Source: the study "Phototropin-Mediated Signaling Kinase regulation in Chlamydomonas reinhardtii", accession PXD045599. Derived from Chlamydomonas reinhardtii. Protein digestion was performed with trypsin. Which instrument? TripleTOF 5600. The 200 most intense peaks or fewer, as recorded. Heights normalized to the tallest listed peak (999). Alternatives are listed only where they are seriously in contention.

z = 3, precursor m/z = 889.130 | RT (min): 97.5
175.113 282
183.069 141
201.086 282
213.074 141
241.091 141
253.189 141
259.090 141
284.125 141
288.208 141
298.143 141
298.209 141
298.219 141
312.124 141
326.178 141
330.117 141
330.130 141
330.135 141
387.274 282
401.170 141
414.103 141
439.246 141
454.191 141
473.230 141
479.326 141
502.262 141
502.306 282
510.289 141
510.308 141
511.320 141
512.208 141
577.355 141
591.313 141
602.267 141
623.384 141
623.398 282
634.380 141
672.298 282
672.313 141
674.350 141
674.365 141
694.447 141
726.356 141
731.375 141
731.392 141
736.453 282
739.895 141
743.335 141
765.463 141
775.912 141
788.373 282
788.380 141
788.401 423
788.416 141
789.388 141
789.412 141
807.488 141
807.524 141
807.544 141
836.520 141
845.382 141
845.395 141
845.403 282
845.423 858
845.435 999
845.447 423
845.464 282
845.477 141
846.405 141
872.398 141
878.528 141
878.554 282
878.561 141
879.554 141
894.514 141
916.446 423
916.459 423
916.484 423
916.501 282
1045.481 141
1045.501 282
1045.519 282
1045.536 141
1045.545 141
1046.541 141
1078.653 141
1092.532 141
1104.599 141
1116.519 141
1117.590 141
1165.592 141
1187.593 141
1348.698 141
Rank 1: LALPDLLAAAEAEEAAAEAGGGGDDVIR
Chance of being right: 99%
Also possible: nothing close
Modifications: none
Molecular formula: C113H185N31O43
Cleavages seen: 16 of 27
Protein: Alpha-type protein kinase domain-containing protein (CHLRE_17g721850v5, A0A2K3CQB5)
Location: 785-812
Organism: Chlamydomonas reinhardtii
Measured neutral mass: 2664.368 Da
Termini: one end was not made by the enzyme
Peak assignments: 288.208 = y2, 298.209 = b3, 387.274 = y3, 502.306 = y4, 510.289 = b5, 623.384 = b6, 674.350 = y6, 731.375 = y7, 736.453 = b7, 788.380 = y8, 789.388 = y8 M+1, 807.488 = b8, 845.403 = y9, 878.528 = b9, 916.446 = y10, 1045.481 = y11, 1116.519 = y12